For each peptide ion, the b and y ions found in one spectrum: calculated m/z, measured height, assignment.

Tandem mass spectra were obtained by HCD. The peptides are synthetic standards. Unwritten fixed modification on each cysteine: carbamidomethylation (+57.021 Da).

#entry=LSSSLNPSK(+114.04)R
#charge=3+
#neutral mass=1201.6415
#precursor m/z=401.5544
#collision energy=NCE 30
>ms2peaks
mz=175.119 int=13 "y1"
mz=201.123 int=16 "b2"
mz=288.155 int=2 "b3"
mz=301.174 int=32 "y4^2+"
mz=358.196 int=4 "y5^2+"
mz=375.187 int=5 "b4"
mz=417.257 int=8 "y2"
mz=488.271 int=4 "b5"
mz=504.289 int=17 "y3"
mz=601.342 int=100 "y4"
mz=699.367 int=4 "b7"
mz=715.385 int=29 "y5"
mz=828.469 int=3 "y6"
mz=915.501 int=3 "y7"
$$$$

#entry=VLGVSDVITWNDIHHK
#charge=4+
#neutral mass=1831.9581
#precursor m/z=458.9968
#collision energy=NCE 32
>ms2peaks
mz=147.113 int=44 "y1"
mz=213.160 int=50 "b2"
mz=270.181 int=34 "b3"
mz=284.172 int=49 "y2"
mz=369.250 int=13 "b4"
mz=421.231 int=33 "y3"
mz=475.236 int=35 "y7^2+"
mz=525.759 int=58 "y8^2+"
mz=534.315 int=28 "y4"
mz=571.309 int=44 "b6"
mz=582.301 int=33 "y9^2+"
mz=649.342 int=15 "y5"
mz=670.377 int=9 "b7"
mz=763.385 int=100 "y6"
mz=949.464 int=38 "y7"
mz=1050.512 int=9 "y8"
$$$$

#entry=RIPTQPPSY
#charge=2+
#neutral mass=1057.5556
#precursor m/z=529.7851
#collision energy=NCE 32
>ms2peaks
mz=182.081 int=11 "y1"
mz=269.113 int=4 "y2"
mz=270.192 int=8 "b2"
mz=298.679 int=2 "b5^2+"
mz=347.206 int=3 "b6^2+"
mz=366.166 int=19 "y3"
mz=463.219 int=85 "y4"
mz=468.293 int=6 "b4"
mz=596.352 int=100 "b5"
mz=693.404 int=2 "b6"
mz=877.489 int=7 "b8"
$$$$

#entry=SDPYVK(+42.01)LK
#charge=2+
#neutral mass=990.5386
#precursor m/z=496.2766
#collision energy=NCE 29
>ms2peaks
mz=147.113 int=4 "y1"
mz=203.066 int=11 "b2"
mz=260.197 int=3 "y2"
mz=300.119 int=1 "b3"
mz=395.247 int=100 "y6^2+"
mz=430.302 int=10 "y3"
mz=452.761 int=1 "y7^2+"
mz=529.371 int=19 "y4"
mz=692.434 int=18 "y5"
mz=789.487 int=26 "y6"
$$$$

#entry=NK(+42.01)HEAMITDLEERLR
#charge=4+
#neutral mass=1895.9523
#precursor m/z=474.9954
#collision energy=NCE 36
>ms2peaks
mz=175.119 int=17 "y1"
mz=222.656 int=7 "y3^2+"
mz=276.132 int=7 "b4^2+"
mz=285.156 int=5 "b2"
mz=287.177 int=24 "y4^2+"
mz=288.203 int=6 "y2"
mz=311.651 int=5 "b5^2+"
mz=351.698 int=3 "y5^2+"
mz=408.240 int=82 "y6^2+"
mz=422.215 int=9 "b3"
mz=444.304 int=4 "y3"
mz=465.754 int=27 "y7^2+"
mz=516.278 int=100 "y8^2+"
mz=538.275 int=2 "y13^3+"
mz=551.257 int=15 "b4"
mz=572.820 int=46 "y9^2+"
mz=622.294 int=38 "b5"
mz=638.340 int=16 "y10^2+"
mz=673.858 int=10 "y11^2+"
mz=702.389 int=4 "y5"
mz=738.380 int=6 "y12^2+"
mz=753.335 int=17 "b6"
mz=815.473 int=3 "y6"
mz=930.500 int=1 "y7"
mz=1031.548 int=2 "y8"
$$$$

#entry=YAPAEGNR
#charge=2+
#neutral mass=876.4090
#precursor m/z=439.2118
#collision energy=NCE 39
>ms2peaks
mz=175.119 int=24 "y1"
mz=235.108 int=5 "b2"
mz=289.162 int=2 "y2"
mz=322.162 int=20 "y6^2+"
mz=346.183 int=33 "y3"
mz=475.226 int=47 "y4"
mz=546.263 int=100 "y5"
mz=643.316 int=52 "y6"
mz=714.353 int=3 "y7"
$$$$